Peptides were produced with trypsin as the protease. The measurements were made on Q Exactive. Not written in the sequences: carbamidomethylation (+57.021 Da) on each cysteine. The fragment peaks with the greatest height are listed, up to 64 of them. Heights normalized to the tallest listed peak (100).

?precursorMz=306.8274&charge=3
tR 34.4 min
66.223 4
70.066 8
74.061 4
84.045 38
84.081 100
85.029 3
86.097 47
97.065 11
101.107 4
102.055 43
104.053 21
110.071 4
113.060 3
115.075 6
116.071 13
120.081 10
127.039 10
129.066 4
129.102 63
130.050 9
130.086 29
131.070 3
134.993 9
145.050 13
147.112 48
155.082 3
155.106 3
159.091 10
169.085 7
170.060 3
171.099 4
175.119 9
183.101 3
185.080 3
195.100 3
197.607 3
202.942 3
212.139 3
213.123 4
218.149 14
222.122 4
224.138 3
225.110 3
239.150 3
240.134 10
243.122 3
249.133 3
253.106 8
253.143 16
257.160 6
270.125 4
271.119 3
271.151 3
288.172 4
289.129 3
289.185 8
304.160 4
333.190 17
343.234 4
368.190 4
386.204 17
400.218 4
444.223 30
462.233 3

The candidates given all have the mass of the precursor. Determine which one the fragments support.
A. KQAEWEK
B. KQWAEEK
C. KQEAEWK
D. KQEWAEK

C, i.e. KQEAEWK.

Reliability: 99%
Matched peaks: 74.061 = y1++, 84.045 = imm. E-H2O, 84.081 = imm. K-NH3, 101.107 = a1+, 102.055 = imm. E, 120.081 = b2-H2O++, 129.102 = y1-H2O+, 130.086 = y1-NH3+, 147.112 = y1+, 159.091 = imm. W, 239.150 = b2-H2O+, 240.134 = b2-NH3+, 257.160 = b2+, 333.190 = y2+, 368.190 = b3-H2O+, 386.204 = b3+, 444.223 = y3-H2O+, 462.233 = y3+